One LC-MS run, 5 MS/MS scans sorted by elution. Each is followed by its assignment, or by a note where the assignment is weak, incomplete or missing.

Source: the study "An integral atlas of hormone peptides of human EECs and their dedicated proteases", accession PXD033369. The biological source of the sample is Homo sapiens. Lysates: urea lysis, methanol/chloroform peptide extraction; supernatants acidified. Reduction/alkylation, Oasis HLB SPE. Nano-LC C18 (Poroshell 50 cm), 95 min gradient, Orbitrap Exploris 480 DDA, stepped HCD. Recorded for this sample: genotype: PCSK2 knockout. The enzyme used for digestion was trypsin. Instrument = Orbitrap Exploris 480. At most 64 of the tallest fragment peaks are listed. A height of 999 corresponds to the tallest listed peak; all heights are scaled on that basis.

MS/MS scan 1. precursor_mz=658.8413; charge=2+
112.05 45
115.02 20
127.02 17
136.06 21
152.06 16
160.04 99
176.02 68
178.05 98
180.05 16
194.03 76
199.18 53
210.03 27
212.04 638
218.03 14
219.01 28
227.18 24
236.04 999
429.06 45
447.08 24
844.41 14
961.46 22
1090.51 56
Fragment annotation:
a2	199.18
b2	227.18
y8	961.46
y9	1090.51
Candidate peptides:
1) IIEDQQESLNK: 60%
2) another sequence or form: 40%

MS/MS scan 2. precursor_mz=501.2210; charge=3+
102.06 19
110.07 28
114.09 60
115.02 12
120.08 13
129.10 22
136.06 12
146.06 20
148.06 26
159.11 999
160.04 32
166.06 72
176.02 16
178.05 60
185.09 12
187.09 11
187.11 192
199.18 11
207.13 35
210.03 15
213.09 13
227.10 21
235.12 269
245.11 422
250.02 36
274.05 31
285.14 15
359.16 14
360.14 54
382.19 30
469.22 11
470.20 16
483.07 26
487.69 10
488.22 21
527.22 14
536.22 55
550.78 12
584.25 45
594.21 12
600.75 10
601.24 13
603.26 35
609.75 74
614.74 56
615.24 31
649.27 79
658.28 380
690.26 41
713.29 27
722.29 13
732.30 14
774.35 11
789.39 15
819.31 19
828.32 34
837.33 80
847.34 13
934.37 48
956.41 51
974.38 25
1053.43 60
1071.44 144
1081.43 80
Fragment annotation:
immonium E	102.06
immonium H	110.07
immonium F	120.08
y1	148.06
a2	159.11
DP-CO internal	185.09
b2	187.11
PH-CO internal	207.13
DP internal	213.09
y2-H2O	227.10
PH internal	235.12
y2	245.11
HF internal	285.14
DKD internal	359.16
y3	360.14
PHFS internal	469.22
PHFSD internal	584.25
y10-H2O 2+	600.75
y10-NH3 2+	601.24
y5	603.26
y10 2+	609.75
y11-H2O 2+	649.27
y11 2+	658.28
PHFSDE internal	713.29
y6	732.30
y7	847.34
y8	934.37
y9	1081.43
Candidate peptides:
1) SVPHFSDEDKDPE: 99%
Modified residues: none; Monoisotopic mass: 1500.6369 Da; Precursor error: +2.9 ppm; Explained intensity: 71%; Backbone bonds with an ion: 10 of 12; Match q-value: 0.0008; Source protein: Neuroendocrine protein 7B2 (SCG5, P05408)

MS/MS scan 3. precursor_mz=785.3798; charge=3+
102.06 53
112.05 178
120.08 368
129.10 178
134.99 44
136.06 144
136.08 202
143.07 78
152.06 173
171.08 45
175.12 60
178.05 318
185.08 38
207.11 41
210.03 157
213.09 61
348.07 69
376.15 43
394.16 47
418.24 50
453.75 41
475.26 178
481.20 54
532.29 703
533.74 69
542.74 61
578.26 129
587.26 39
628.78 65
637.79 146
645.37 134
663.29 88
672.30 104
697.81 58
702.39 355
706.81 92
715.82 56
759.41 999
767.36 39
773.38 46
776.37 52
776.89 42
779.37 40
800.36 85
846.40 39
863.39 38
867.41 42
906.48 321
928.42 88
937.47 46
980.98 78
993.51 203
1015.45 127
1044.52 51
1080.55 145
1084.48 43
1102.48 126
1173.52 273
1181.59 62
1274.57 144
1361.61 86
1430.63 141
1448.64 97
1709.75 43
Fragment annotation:
immonium F	120.08
immonium Y	136.08
y1	175.12
b2-H2O	213.09
b3-H2O	376.15
b3	394.16
y4	418.24
y10 2+	453.75
y5	475.26
b4	481.20
y6	532.29
b9-H2O 2+	542.74
b10-H2O 2+	578.26
b10 2+	587.26
b11-H2O 2+	628.78
b11 2+	637.79
y7	645.37
b12-H2O 2+	672.30
y8	702.39
b13-H2O 2+	715.82
y9	759.41
p-H2O 3+	779.37
b6	800.36
y10	906.48
b7	928.42
y19 2+	937.47
y20 2+	980.98
y11	993.51
b8	1015.45
y12	1080.55
b9-H2O	1084.48
b9	1102.48
b10	1173.52
y13	1181.59
b11	1274.57
b12	1361.61
b13-H2O	1430.63
b13	1448.64
b16	1709.75
Candidate peptides:
1) (ac)-TSYSYRQSSATSSFGGLGGGSVR: 99%
Modified residues: acetylation on the N-terminus; Monoisotopic mass: 2353.0935 Da; Precursor error: +10.2 ppm; Explained intensity: 74%; Backbone bonds with an ion: 17 of 22; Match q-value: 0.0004; Source protein: Keratin, type I cytoskeletal 19 (KRT19, P08727)

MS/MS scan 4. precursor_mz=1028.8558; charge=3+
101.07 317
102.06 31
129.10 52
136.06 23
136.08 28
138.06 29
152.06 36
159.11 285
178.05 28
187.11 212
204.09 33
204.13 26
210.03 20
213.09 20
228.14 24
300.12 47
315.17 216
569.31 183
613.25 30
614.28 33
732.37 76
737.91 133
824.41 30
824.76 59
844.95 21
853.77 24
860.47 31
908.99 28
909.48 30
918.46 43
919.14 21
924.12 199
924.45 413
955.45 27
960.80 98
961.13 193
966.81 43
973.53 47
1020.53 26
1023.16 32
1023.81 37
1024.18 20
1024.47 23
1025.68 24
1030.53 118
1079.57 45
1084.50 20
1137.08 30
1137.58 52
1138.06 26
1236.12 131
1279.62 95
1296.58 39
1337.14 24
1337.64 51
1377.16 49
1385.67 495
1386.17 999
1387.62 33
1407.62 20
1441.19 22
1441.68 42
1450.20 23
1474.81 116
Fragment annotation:
immonium Q	101.07
immonium E	102.06
immonium Y	136.08
a2	159.11
b2	187.11
PDS internal	300.12
b3	315.17
y5	569.31
PDSPTD internal	613.25
b6	614.28
y6	732.37
y13 2+	737.91
y7	860.47
y16 2+	908.99
y19 2+	1079.57
y20 2+	1137.08
y20 2+ M+1	1137.58
y13	1474.81
Candidate peptides:
1) SVQPDSPTDVNQENVPSFGILKYPPRAE: 90%
Modified residues: none; Monoisotopic mass: 3083.5200 Da; Precursor error: +8.3 ppm; Explained intensity: 33%; Backbone bonds with an ion: 10 of 27; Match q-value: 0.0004; Source protein: Tachykinin-3 (TAC3, Q9UHF0)

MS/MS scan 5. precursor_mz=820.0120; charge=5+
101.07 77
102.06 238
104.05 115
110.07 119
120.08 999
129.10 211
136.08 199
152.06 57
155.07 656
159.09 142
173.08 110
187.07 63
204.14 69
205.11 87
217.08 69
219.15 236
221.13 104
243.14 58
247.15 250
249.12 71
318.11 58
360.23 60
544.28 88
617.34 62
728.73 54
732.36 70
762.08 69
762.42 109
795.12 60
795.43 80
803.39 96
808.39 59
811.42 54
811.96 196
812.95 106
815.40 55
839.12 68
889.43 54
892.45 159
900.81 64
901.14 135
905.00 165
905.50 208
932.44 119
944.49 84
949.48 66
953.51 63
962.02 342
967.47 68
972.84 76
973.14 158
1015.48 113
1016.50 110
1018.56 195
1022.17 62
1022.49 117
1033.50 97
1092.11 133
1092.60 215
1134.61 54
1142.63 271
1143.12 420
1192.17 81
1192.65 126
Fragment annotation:
immonium E	102.06
immonium M	104.05
immonium H	110.07
immonium F	120.08
y1-H2O	129.10
immonium W	159.09
EG internal	187.07
y2	204.14
a2	219.15
TF-CO internal	221.13
IE internal	243.14
b2	247.15
TF internal	249.12
b3	360.23
b6	617.34
b7	732.36
y20 3+	762.08
y20 3+ M+1	762.42
y21 3+	795.12
b8	803.39
y15 2+	811.96
y24 3+	900.81
y24 3+ M+1	901.14
y16 2+	905.00
y16 2+ M+1	905.50
b9	932.44
y17-NH3 2+	953.51
y17 2+	962.02
y26 3+	972.84
b10-H2O	1015.48
y18 2+	1018.56
b10	1033.50
y19 2+	1092.11
y20 2+	1142.63
y20 2+ M+1	1143.12
y21 2+	1192.17
Candidate peptides:
1) VFIEGADAETFSEGEMVTFINWGNLNITKIHKNADGK: 90%
Modified residues: none; Monoisotopic mass: 4095.0048 Da; Precursor error: +4.6 ppm; Explained intensity: 65%; Backbone bonds with an ion: 17 of 36; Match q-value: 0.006; Source protein: Bifunctional glutamate/proline--tRNA ligase (EPRS1, P07814)